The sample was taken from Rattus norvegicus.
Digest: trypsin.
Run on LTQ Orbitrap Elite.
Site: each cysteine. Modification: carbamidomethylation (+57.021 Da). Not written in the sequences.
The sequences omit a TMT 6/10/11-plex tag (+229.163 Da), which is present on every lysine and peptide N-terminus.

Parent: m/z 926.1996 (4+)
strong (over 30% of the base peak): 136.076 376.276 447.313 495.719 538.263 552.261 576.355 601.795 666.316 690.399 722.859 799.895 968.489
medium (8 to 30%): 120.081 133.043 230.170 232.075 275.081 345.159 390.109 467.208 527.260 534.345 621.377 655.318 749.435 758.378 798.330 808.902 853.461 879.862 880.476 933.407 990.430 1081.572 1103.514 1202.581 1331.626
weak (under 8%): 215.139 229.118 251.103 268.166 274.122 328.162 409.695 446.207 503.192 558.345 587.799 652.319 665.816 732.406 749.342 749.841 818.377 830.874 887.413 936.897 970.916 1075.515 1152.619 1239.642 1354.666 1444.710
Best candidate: CHQYDGLVELATICALCNDSALDYNEAK
ID confidence: very high
Modifications: only the fixed ones
Molecular formula: C152[13C]8H251N39[15N]2O53S3
Calculated monoisotopic mass: 3700.7577 Da
Error: +3.1 ppm
Observed mass: 3700.769 Da
Peaks accounted for:
| m/z | ion |
|---|---|
| 133.043 | C(cam) immonium |
| 136.076 | Y immonium |
| 215.139 | int TI |
| 229.118 | int VE |
| 230.170 | whole tag |
| 232.075 | int CA |
| 274.122 | int IC |
| 275.081 | int CN |
| 328.162 | b3 2+ |
| 345.159 | int ICA |
| 376.276 | y1 |
| 390.109 | int CND |
| 409.695 | b4 2+ |
| 446.207 | int ATIC |
| 447.313 | y2 |
| 467.208 | b5 2+ |
| 495.719 | b6 2+ |
| 503.192 | int LCND |
| 527.260 | b2 |
| 552.261 | b7 2+ |
| 558.345 | y3-H2O |
| 576.355 | y3 |
| 601.795 | b8 2+ |
| 655.318 | b3 |
| 666.316 | b9 2+ |
| 690.399 | y4 |
| 722.859 | b10 2+ |
| 758.378 | b11 2+ |
| 799.895 | b12-H2O 2+ |
| 808.902 | b12 2+ |
| 818.377 | b4 |
| 853.461 | y5 |
| 933.407 | b5 |
| 968.489 | y6 |
| 990.430 | b6 |
| 1075.515 | a7 |
| 1081.572 | y7 |
| 1103.514 | b7 |
| 1152.619 | y8 |
| 1202.581 | b8 |
| 1239.642 | y9 |
| 1331.626 | b9 |
| 1354.666 | y10 |
| 1444.710 | b10 |